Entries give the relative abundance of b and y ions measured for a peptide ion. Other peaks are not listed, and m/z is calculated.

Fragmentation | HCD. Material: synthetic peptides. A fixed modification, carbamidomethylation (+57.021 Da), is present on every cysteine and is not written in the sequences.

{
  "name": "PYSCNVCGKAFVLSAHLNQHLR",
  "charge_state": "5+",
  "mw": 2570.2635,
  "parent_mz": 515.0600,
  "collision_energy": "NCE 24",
  "data": {"261.123": [7, "b2"], "359.197": [14, "y9^3"], "396.891": [22, "y10^3"], "429.914": [5, "y11^3"], "459.257": [31, "y7^2"], "494.775": [7, "y8^2"], "502.616": [5, "y13^3"], "538.291": [91, "y9^2"], "545.314": [5, "y14^3"], "564.322": [16, "y15^3"], "569.244": [17, "b10^2"], "594.833": [74, "y10^2"], "617.665": [100, "y16^3"], "622.229": [26, "b5"], "642.779": [28, "b11^2"], "644.368": [16, "y11^2"], "650.688": [17, "y17^3"], "667.363": [17, "y5"], "688.702": [34, "y18^3"], "692.313": [16, "b12^2"], "717.902": [19, "y12^2"], "721.297": [21, "b6"], "742.046": [17, "y19^3"], "753.420": [17, "y13^2"], "780.448": [14, "y6"]}
}

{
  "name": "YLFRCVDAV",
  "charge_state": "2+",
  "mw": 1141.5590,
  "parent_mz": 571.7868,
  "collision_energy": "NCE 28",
  "data": {"118.086": [28, "y1"], "189.123": [27, "y2"], "277.155": [30, "b2"], "370.681": [2, "b5^2"], "477.729": [28, "b7^2"], "513.247": [5, "b8^2"], "580.324": [5, "b4"], "719.350": [9, "y6"], "740.355": [10, "b5"], "839.423": [23, "b6"], "866.419": [83, "y7"], "954.450": [100, "b7"], "979.503": [15, "y8"], "1025.487": [56, "b8"]}
}

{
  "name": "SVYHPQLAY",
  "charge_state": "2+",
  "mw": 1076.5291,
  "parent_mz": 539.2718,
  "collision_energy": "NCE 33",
  "data": {"182.081": [100, "y1"], "187.108": [14, "b2"], "253.118": [26, "y2"], "350.171": [1, "b3"], "356.674": [13, "b6^2"], "413.216": [4, "b7^2"], "487.230": [50, "b4"], "584.283": [4, "b5"], "591.314": [12, "y5"], "712.341": [66, "b6"], "728.373": [2, "y6"], "825.425": [61, "b7"], "891.436": [6, "y7"], "896.462": [34, "b8"]}
}

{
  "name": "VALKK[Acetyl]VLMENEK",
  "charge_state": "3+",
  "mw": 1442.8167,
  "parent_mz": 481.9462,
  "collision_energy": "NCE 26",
  "data": {"147.113": [21, "y1"], "171.113": [26, "b2"], "276.155": [3, "y2"], "284.197": [10, "b3"], "325.644": [3, "y5^2"], "341.237": [5, "b6^2"], "382.186": [3, "y6^2"], "390.198": [13, "y3"], "412.292": [5, "b4"], "519.241": [20, "y4"], "580.821": [30, "y9^2"], "582.397": [15, "b5"], "637.363": [86, "y10^2"], "650.281": [70, "y5"], "672.881": [100, "y11^2"], "681.466": [35, "b6"], "763.365": [41, "y6"], "794.550": [4, "b7"], "862.434": [13, "y7"], "1032.539": [16, "y8"]}
}

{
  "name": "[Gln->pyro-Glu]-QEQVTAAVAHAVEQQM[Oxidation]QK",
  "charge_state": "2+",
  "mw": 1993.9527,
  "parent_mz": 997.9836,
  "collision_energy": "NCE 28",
  "data": {"147.113": [11, "y1"], "241.082": [4, "b2"], "275.171": [15, "y2"], "369.140": [91, "b3"], "422.207": [27, "y3"], "468.209": [50, "b4"], "550.265": [14, "y4"], "557.769": [9, "y9^2"], "569.257": [61, "b5"], "593.288": [10, "y10^2"], "640.294": [50, "b6"], "642.822": [12, "y11^2"], "678.324": [47, "y5"], "711.331": [100, "b7"], "713.859": [22, "y13^2"], "764.383": [45, "y14^2"], "787.384": [2, "b15^2"], "807.367": [35, "y6"], "810.399": [32, "b8"], "813.917": [16, "y15^2"], "860.902": [6, "b16^2"], "877.946": [8, "y16^2"], "881.436": [11, "b9"], "906.435": [31, "y7"], "924.931": [2, "b17^2"], "977.472": [60, "y8"], "1018.495": [34, "b10"], "1089.532": [33, "b11"], "1114.531": [68, "y9"], "1185.568": [84, "y10"], "1188.601": [37, "b12"], "1284.636": [32, "y11"], "1317.643": [24, "b13"], "1355.674": [27, "y12"], "1426.711": [15, "y13"], "1445.702": [16, "b14"], "1527.758": [13, "y14"], "1573.760": [12, "b15"], "1720.796": [7, "b16"], "1848.854": [3, "b17"]}
}

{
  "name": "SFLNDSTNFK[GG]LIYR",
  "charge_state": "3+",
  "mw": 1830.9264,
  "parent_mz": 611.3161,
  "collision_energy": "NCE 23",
  "data": {"175.119": [2, "y1"], "235.108": [28, "b2"], "338.182": [6, "y2"], "348.192": [6, "b3"], "403.748": [3, "y5^2"], "451.266": [6, "y3"], "462.235": [2, "b4"], "477.282": [4, "y6^2"], "534.303": [3, "y7^2"], "564.350": [11, "y4"], "577.262": [2, "b5"], "584.827": [2, "y8^2"], "628.343": [6, "y9^2"], "634.799": [2, "b10^2"], "685.857": [12, "y10^2"], "742.878": [46, "y11^2"], "799.420": [100, "y12^2"], "806.488": [4, "y5"], "872.954": [2, "y13^2"], "953.557": [2, "y6"], "1026.453": [1, "b9"], "1067.600": [3, "y7"], "1168.647": [1, "y8"]}
}